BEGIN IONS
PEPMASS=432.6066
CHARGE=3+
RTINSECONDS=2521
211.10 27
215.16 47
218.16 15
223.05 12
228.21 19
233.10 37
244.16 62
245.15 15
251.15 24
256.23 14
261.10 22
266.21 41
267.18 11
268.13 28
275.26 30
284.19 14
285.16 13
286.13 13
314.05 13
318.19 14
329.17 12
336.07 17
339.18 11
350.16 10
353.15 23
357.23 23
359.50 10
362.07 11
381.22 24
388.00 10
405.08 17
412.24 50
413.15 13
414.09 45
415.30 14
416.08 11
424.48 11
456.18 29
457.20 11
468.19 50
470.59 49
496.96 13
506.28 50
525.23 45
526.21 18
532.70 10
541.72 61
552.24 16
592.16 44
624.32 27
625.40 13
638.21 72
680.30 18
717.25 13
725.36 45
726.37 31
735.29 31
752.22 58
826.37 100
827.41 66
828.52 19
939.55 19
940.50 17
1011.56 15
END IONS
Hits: {"LTAAITTVLHKK": 0.99}
Precursor error: +0.5 ppm | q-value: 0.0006 | Peptide ends: one end was not made by the enzyme | Order not fixed by the main ion series: none
Peak identities: 275.26 (y2 +KK) | 412.24 (y3 +H) | 525.23 (y4 +L) | 624.32 (y5 +V) | 725.36 (y6 +T) | 826.37 (y7 +T) | 414.09 (y7++) | 939.55 (y8 +I) | 470.59 (y8++) | 314.05 (y8+++) | 506.28 (y9++ +A) | 541.72 (y10++ +A) | 592.16 (y11++ +T) | 215.16 (b2 +LT) | 357.23 (b4 +AA) | 268.13 (b3-H2O) | 339.18 (b4-H2O) | 286.13 (b3 or b6++) | 413.15 (y3 isotope) | 526.21 (y4 isotope) | 625.40 (y5 isotope) | 827.41 (y7 isotope)

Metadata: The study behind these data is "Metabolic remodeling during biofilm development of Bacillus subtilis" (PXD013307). The specimen is from Bacillus subtilis subsp. subtilis NCIB 3610 = ATCC 6051 = DSM 10. Sample conditions: strain: NCIB 3610; material: pellicle biofilm cells; time: 28 h. Protein digestion was performed with trypsin. For these spectra the fragmentation method was HCD. Fragment m/z values are accurate only to about 0.5.